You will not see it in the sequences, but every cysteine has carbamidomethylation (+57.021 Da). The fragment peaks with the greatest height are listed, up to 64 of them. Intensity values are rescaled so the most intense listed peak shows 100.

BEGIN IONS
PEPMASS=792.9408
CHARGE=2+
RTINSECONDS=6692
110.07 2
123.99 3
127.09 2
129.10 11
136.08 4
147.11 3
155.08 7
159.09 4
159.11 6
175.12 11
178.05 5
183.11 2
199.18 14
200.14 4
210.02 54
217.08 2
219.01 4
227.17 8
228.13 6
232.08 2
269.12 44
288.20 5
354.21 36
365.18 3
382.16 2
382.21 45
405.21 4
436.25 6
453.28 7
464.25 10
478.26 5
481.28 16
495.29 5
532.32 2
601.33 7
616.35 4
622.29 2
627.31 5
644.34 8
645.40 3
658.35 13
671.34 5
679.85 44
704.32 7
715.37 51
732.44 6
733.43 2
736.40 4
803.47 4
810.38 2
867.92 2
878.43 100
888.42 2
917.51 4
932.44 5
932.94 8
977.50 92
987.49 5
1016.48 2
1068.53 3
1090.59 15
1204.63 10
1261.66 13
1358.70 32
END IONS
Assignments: 175.12: y_1, 405.21: y_3, 601.33: y_5, 658.35: y_6, 715.37: y_7, 878.43: y_8, 977.50: y_9, 1090.59: y_10, 1204.63: y_11, 1261.66: y_12, 1358.70: y_13, 679.85: y_13++, 736.40: y_14++, 227.17: b_2, 495.29: b_5, 671.34: y_13-NH3++, 478.26: b_5-NH3, 199.18: a_2, 127.09: int PG-CO, 155.08: int PG, 200.14: int NI-CO, 228.13: int NI, 269.12: int PGN, 382.21: int LPGN, 481.28: int PGNIV, 136.08: imm Y
Possible identities: {"LLPGNIVYGGPVTER": "99%"}
Modified residues: none
Calculated monoisotopic mass: 1583.8671 Da
Precursor error: -0.1 ppm
Matched intensity: 70%
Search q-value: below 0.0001
Source protein: Luciferin 4-monooxygenase (Dmel\CG6178, Q9VCC6)
Protein's organism: Drosophila melanogaster
Observed mass: 1583.867 Da
Residues the ladder does not order: P11-V12, T13-E14
Probably co-isolated: RQAEQELADAHEQLNEVSAQNASISAAKR [z=4] - 532.32: y_5, 645.40: y_6, 732.44: y_7, 803.47: y_8, 917.51: y_9

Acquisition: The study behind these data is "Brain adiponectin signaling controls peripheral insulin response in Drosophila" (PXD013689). The biological source of the sample is Drosophila melanogaster. The sample: material: whole larvae lysate; extract: anti-Myc immunoprecipitation. Proteins were digested with trypsin. The instrument used was Q Exactive.